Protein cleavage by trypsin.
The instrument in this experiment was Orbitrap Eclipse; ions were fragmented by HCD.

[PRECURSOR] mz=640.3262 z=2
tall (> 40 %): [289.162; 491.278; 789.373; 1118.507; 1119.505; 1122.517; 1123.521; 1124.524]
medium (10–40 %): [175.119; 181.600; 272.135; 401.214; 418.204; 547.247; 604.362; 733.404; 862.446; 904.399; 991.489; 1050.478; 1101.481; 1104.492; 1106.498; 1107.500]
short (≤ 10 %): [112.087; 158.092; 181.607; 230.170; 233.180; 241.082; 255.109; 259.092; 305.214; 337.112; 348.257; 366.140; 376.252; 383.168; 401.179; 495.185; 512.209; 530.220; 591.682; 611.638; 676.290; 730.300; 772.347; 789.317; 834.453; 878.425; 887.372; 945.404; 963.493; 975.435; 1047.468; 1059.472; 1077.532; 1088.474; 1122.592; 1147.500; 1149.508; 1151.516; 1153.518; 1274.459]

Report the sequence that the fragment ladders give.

Precursor m/z 640.3262 at 2+ works out to 1278.638 Da neutral mass.

Here is the y series, read from the C-terminus and starting from water plus a proton (19.018):
y1 175.119: +156.101 = R
y2 289.162: +114.043 = N
y3 418.204: +129.042 = E
y4 547.247: +129.043 = E
y5 676.290: +129.043 = E
y6 789.373: +113.083 = L/I
y7 904.399: +115.026 = D
From the end of the y ladder to the whole peptide (MH+): 375.25 = A with the terminal +304.21

b series, N-terminal end first, starting from the mass of a proton (1.007):
b1 376.252: +375.245 = A with the terminal +304.21
b2 491.278: +115.026 = D
b3 604.362: +113.084 = L/I
b4 733.404: +129.042 = E
b5 862.446: +129.042 = E
b6 991.489: +129.043 = E
Last b -> MH+ - H2O (whole peptide): 270.15 = possibly N + R

(tmtpro)-ADLEEENR matches; calculated mass 1278.638 Da. The steps do not tell L from I, so the letters chosen there are not shown by the ladders.

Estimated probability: 99%
Identified fragments: 175.119 y1; 289.162 y2; 418.204 y3; 547.247 y4; 676.290 y5; 789.373 y6; 904.399 y7; 376.252 b1; 491.278 b2; 604.362 b3; 733.404 b4; 862.446 b5; 991.489 b6; 158.092 y1-NH3; 272.135 y2-NH3; 401.179 y3-NH3; 530.220 y4-NH3; 772.347 y6-NH3; 887.372 y7-NH3; 348.257 a1; 834.453 a5; 963.493 a6; 241.082 int. EE-H2O; 259.092 int. EE; 112.087 imm. R-NH3; 305.214 whole tag